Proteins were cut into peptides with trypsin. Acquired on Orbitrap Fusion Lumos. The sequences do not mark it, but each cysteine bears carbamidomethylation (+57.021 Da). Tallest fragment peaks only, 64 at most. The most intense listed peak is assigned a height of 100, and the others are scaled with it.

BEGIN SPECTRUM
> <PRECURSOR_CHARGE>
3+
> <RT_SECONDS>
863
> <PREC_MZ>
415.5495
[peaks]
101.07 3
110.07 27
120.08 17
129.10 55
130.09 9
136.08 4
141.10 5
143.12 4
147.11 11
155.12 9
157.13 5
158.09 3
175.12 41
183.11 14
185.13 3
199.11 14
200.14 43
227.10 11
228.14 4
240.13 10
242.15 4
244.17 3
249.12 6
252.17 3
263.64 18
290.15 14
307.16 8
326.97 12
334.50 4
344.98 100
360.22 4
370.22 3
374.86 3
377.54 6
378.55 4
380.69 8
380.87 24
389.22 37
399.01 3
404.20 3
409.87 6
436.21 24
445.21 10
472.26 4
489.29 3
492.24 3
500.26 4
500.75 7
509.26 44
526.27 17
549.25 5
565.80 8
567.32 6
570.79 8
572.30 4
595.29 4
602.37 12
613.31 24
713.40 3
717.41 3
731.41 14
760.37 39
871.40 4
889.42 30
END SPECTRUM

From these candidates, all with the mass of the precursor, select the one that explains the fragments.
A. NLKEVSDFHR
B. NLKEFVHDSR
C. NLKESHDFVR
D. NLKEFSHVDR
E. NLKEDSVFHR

(D)

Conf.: 99%
Peak assignments:
- 509.26: y8++
- 200.14: a2
- 175.12: y1
- 760.37: y6
- 389.22: y3
- 889.42: y7
- 110.07: imm(H)
- 436.21: y7-H2O++
- 613.31: y5
- 263.64: y4++
- 120.08: imm(F)
- 526.27: y4
- 290.15: y2
- 445.21: y7++
- 380.69: y6++
- 307.16: y5++
- 565.80: y9++
- 500.75: y8-NH3++
- 409.87: precursor-NH3+++
- 377.54: y9+++
- 871.40: y7-H2O
- 595.29: y5-H2O
- 228.14: b2
- 500.26: y8-H2O++
- 158.09: y1-NH3